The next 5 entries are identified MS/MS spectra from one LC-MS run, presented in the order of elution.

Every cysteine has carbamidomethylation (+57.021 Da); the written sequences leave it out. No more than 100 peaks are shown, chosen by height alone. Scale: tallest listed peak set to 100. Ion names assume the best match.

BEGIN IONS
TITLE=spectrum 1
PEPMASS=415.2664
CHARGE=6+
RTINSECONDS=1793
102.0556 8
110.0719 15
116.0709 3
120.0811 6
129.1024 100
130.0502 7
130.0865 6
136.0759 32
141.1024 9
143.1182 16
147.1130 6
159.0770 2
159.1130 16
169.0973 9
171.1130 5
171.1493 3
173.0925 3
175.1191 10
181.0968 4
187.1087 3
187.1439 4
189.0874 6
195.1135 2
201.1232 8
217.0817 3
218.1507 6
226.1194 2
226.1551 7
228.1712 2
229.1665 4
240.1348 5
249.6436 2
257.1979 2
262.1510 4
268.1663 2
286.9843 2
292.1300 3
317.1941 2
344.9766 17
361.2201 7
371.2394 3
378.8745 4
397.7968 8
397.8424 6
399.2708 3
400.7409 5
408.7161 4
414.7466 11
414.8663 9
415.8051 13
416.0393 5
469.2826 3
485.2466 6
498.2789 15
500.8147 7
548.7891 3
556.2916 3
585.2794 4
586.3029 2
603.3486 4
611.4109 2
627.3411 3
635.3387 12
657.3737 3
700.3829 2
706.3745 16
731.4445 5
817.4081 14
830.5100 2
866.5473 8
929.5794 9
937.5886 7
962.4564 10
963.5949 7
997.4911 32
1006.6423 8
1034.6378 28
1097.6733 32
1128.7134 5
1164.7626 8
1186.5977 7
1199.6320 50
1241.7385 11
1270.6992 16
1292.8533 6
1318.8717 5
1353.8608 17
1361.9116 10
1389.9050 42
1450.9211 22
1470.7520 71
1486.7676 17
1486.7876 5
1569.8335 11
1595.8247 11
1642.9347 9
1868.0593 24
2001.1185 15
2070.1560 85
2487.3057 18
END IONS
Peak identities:
147.1130 → y1
218.1507 → y2
603.3486 → y5
731.4445 → y6
830.5100 → y7
929.5794 → y8
500.8147 → y9++
1097.6733 → y10
226.1551 → b2
611.4109 → b12++
1318.8717 → b13
1389.9050 → b14
129.1024 → y1-H2O
130.0865 → y1-NH3
201.1232 → y2-NH3
1361.9116 → a14
102.0556 → imm. E
Top candidate: PKGKKAKGKKVAPAPAVVKKQEAK
Chance of being right: 0.90
Cleavages seen: 11 of 23
Precursor neutral mass: 2485.555 Da

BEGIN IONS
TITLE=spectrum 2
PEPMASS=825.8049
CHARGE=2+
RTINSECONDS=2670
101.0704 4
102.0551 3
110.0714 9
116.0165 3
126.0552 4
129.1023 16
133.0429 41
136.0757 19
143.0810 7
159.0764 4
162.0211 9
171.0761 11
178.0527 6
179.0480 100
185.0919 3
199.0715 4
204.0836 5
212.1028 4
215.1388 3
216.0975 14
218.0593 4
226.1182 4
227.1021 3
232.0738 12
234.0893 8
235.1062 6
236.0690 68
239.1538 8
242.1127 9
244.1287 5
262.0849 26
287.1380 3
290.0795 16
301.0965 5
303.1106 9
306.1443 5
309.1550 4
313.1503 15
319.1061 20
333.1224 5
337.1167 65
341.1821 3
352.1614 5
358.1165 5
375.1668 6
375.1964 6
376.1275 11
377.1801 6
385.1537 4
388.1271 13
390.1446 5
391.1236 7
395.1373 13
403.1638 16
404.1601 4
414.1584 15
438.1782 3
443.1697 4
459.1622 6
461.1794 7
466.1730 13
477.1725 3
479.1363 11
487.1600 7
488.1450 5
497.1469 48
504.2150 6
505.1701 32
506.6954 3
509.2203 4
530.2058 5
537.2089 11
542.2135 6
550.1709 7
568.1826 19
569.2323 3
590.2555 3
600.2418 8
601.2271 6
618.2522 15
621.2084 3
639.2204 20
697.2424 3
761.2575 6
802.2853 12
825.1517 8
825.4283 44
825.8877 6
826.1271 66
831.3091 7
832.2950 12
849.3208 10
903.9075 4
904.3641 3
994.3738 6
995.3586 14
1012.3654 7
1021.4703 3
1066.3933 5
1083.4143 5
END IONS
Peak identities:
179.0480 → y1
236.0690 → y2
337.1167 → y3
497.1469 → y4
568.1826 → y5
639.2204 → y6
802.2853 → y7
216.0975 → b2
376.1275 → b3
505.1701 → b4
618.2522 → b5
849.3208 → b7
1083.4143 → b9
218.0593 → y2-H2O
319.1061 → y3-H2O
479.1363 → y4-H2O
550.1709 → y5-H2O
621.2084 → y6-H2O
199.0715 → b2-NH3
358.1165 → b3-H2O
487.1600 → b4-H2O
488.1450 → b4-NH3
600.2418 → b5-H2O
601.2271 → b5-NH3
761.2575 → b6-NH3
831.3091 → b7-H2O
832.2950 → b7-NH3
994.3738 → b8-H2O
995.3586 → b8-NH3
1066.3933 → b9-NH3
477.1725 → a4
590.2555 → a5
143.0810 → int AA
159.0764 → int TG
232.0738 → int CA
234.0893 → int TC-CO
235.1062 → int AY
262.0849 → int TC
290.0795 → int CE
303.1106 → int AAC
306.1443 → int AYA
333.1224 → int ACT
377.1801 → int AYAA
385.1537 → int CEI-H2O
390.1446 → int ACTG
395.1373 → int CAY
403.1638 → int CEI
404.1601 → int AACT
466.1730 → int CAYA
102.0551 → imm. E
133.0429 → imm. C(cam)
136.0757 → imm. Y
Top candidate: NTCEICAYAACTGC
Chance of being right: 0.99
Cleavages seen: 11 of 13
Precursor neutral mass: 1649.595 Da

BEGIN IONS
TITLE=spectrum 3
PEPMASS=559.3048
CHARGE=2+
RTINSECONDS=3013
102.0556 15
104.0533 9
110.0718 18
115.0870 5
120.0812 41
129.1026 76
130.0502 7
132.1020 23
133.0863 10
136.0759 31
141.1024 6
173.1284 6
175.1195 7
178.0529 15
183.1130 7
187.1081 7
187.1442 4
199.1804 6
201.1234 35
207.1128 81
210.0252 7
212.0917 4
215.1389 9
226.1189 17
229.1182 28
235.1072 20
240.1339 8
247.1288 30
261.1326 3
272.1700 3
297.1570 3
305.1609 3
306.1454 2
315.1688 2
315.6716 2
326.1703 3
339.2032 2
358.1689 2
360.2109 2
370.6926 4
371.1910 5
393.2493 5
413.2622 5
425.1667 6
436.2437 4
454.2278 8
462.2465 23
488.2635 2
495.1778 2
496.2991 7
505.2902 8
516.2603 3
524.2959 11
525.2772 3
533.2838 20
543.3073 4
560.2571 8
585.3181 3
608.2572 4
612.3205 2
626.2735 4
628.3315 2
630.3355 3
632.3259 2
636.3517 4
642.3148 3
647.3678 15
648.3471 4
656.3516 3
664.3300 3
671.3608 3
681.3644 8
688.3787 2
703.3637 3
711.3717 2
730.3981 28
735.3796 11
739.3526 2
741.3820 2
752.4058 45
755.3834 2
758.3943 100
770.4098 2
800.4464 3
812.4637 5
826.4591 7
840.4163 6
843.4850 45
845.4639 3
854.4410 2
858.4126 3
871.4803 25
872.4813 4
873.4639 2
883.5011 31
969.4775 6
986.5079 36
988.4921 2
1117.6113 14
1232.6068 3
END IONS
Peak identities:
132.1020 → y1
247.1288 → y2
360.2109 → y3
585.3181 → y5
812.4637 → y7
883.5011 → y8
235.1072 → b2
306.1454 → b3
462.2465 → b4
533.2838 → b5
630.3355 → b6
315.6716 → b6++
758.3943 → b7
871.4803 → b8
436.2437 → b8++
986.5079 → b9
229.1182 → y2-H2O
516.2603 → b5-NH3
612.3205 → b6-H2O
370.6926 → b7-H2O++
371.1910 → b7-NH3++
969.4775 → b9-NH3
207.1128 → a2
505.2902 → a5
730.3981 → a7
843.4850 → a8
226.1189 → int PQ
297.1570 → int APQ
339.2032 → int PQL
454.2278 → int PQLD
120.0812 → imm. F
872.4813 → b8 13C
Top candidate: SFARAPQLDL
Chance of being right: 0.99
Cleavages seen: 8 of 9
Precursor neutral mass: 1116.595 Da

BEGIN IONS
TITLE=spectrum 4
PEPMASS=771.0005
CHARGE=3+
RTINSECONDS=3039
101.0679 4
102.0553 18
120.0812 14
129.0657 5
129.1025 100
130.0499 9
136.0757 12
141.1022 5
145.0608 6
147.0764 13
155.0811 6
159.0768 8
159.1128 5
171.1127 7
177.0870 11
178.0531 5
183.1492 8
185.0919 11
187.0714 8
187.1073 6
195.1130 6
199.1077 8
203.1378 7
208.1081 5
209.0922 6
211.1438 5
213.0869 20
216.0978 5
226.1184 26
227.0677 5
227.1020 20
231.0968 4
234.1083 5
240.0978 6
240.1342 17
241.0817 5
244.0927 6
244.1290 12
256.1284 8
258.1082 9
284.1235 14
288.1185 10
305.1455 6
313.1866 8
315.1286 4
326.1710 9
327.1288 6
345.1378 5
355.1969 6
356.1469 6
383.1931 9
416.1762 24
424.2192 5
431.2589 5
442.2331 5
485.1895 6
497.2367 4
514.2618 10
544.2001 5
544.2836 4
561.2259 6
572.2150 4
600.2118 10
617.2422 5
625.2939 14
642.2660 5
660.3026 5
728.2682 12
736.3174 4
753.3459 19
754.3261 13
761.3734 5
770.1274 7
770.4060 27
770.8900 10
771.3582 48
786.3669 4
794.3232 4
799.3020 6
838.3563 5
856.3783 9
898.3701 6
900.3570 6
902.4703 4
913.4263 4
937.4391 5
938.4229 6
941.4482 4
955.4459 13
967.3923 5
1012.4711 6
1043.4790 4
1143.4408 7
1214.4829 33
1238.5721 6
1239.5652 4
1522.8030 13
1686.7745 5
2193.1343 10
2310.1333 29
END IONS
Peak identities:
177.0870 → y2
234.1083 → y3
159.0768 → b2
288.1185 → b3
416.1762 → b4
642.2660 → b6
900.3570 → b8
1143.4408 → b10
1214.4829 → b11
216.0978 → y3-H2O
345.1378 → y4-H2O
794.3232 → y9-H2O
102.0553 → imm. E
120.0812 → imm. F
Top candidate: TGEQPEEEDQAVSVSFGGTEGSA
Chance of being right: 0.90
Cleavages seen: 9 of 22
Precursor neutral mass: 2309.980 Da

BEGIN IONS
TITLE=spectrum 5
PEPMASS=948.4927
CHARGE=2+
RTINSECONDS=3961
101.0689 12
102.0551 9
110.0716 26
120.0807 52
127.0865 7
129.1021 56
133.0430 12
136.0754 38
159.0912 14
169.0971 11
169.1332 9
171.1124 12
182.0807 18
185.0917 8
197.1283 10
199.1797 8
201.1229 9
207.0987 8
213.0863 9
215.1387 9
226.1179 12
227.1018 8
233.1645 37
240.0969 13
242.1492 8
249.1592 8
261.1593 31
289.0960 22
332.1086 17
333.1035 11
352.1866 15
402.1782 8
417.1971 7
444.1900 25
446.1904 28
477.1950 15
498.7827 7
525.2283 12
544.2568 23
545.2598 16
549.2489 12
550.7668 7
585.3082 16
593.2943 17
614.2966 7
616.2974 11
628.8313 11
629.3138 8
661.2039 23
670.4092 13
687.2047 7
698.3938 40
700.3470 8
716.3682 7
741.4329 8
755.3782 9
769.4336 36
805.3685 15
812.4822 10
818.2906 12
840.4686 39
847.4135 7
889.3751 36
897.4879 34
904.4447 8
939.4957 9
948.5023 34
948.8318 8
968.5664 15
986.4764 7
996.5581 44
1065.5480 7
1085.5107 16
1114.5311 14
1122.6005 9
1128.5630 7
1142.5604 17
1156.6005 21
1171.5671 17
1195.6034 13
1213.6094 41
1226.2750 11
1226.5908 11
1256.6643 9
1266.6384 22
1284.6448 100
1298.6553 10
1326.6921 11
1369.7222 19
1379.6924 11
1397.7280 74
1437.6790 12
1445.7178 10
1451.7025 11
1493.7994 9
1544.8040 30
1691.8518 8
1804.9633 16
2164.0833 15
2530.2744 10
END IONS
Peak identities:
182.0807 → y1
352.1866 → y3
585.3082 → b6
698.3938 → b7
769.4336 → b8
840.4686 → b9
897.4879 → b10
996.5581 → b11
498.7827 → b11++
1156.6005 → b12
1213.6094 → b13
1284.6448 → b14
1397.7280 → b15
1544.8040 → b16
1195.6034 → b13-H2O
1266.6384 → b14-H2O
129.1021 → a2
741.4329 → a8
968.5664 → a11
939.4957 → prec-H2O++
171.1124 → int IG
233.1645 → int LF-CO
242.1492 → int GAL
261.1593 → int LF
289.0960 → int CGA
402.1782 → int CGAL
120.0807 → imm. F
133.0430 → imm. C(cam)
136.0754 → imm. Y
Top candidate: VGRNSAIAAGVCGALFIGY
Chance of being right: 0.99
Cleavages seen: 12 of 18
Precursor neutral mass: 1894.971 Da

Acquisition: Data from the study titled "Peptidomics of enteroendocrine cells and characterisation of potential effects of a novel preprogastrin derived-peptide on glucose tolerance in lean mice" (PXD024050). Species sampled: Mus musculus. A protease was not used on the sample before the peptides were measured. The data come from Q Exactive.